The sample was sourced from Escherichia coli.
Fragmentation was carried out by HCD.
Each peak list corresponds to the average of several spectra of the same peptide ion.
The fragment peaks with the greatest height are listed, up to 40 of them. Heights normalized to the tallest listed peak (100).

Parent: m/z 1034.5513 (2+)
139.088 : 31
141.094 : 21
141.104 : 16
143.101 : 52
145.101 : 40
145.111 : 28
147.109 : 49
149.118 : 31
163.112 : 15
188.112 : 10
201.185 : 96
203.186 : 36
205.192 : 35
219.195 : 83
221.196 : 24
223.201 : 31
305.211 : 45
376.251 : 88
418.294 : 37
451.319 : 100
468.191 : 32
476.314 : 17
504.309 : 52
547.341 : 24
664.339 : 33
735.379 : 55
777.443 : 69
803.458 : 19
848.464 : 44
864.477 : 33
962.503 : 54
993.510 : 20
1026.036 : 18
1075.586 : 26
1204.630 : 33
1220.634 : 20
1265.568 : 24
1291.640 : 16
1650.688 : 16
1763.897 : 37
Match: (itraq8)-AQC(cam)AINIESPNDK(itraq8)
Assignment confidence: 0.99
Next best: n/a
Formula: C73[13C]14H146N24[15N]2O29S
Calculated monoisotopic mass: 2067.0880 Da
Backbone bonds with an ion: 10 of 12
Fragment matches: 451.319 [y1], 376.251 [b1], 777.443 [y4], 735.379 [b4], 962.503 [b6], 504.309 [b2], 305.211 [intact tag], 848.464 [b5], 864.477 [y5], 1204.630 [b8], 664.339 [b3], 1075.586 [b7], 993.510 [y6], 1220.634 [y8], 1026.036 [prec-NH3^2], 476.314 [a2]